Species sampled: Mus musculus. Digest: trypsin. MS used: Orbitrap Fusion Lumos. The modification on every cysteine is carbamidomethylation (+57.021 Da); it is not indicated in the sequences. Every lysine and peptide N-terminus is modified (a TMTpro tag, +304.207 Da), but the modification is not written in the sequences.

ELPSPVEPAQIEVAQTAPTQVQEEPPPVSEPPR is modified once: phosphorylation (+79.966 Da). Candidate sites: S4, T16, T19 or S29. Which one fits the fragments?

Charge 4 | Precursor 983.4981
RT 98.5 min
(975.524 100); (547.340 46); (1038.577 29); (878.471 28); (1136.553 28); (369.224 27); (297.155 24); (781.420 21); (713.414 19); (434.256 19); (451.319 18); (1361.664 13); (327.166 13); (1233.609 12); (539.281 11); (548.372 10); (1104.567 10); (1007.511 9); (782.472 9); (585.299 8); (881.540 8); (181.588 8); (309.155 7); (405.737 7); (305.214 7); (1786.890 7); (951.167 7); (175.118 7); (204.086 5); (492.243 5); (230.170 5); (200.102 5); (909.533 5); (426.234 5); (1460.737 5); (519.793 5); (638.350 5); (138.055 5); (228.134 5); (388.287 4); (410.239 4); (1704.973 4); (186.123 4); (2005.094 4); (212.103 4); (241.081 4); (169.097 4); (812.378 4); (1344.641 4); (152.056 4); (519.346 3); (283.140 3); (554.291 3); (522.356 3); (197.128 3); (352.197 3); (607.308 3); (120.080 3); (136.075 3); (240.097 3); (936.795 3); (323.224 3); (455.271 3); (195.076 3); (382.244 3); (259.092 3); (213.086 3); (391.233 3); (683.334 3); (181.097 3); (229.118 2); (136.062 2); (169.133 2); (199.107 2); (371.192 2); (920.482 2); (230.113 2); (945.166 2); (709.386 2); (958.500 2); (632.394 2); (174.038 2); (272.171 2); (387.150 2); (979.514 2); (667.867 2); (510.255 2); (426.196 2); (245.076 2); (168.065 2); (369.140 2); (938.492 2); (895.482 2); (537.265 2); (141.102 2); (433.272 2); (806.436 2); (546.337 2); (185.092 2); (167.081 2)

Site: S4. Peptide: ELPS(ph)PVEPAQIEVAQTAPTQVQEEPPPVSEPPR. Localization to S4 is in line with b6 at 1007.511 and b7 at 1136.553; localization to T16 is not. S4 accounts for b6 at 1007.511, b7 at 1136.553 and y16 at 1786.890, which T19 cannot do. A fit to y8 at 878.471, y9 at 975.524 and b7 at 1136.553 is obtained with S4 and not with S29.

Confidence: confident
Peak assignments:
y9 975.52
b2 547.34
b7-H3PO4 1038.58
y8 878.47
b7 1136.55
y3 369.22
int(PAQ) 297.16
y7 781.42
b4-H3PO4 713.41
b1 434.26
y12 1361.66
int(PTQ) 327.17
b8 1233.61
int(PAQIE) 539.28
y10 1104.57
b6 1007.51
y5 585.30
int(PTQ-H2O) 309.16
cleaved tag 305.21
y16 1786.89
y1 175.12
int(AQ) 200.10
b6-H3PO4 909.53
int(PTQV) 426.23
y13 1460.74
int(PAQIEV) 638.35
int(QV) 228.13
int(PAQI) 410.24
int(QT-H2O) 212.10
int(EE-H2O) 241.08
int(PA) 169.10
y12-NH3 1344.64
a2 519.35
int(PTQVQ) 554.29
int(PV) 197.13
y3-NH3 352.20
int(PPPVSE) 607.31
int(EE) 259.09
int(PPPV) 391.23
int(PTQVQE) 683.33
int(PT-H2O) 181.10
int(VE) 229.12
int(PV-CO) 169.13
int(PT) 199.11
int(QIE) 371.19
int(QT) 230.11
y9-NH3 958.50
y2 272.17
int(QEE) 387.15
a6 979.51
int(PPVSE) 510.26
int(EPAQ) 426.20
int(QEE-H2O) 369.14
int(PA-CO) 141.10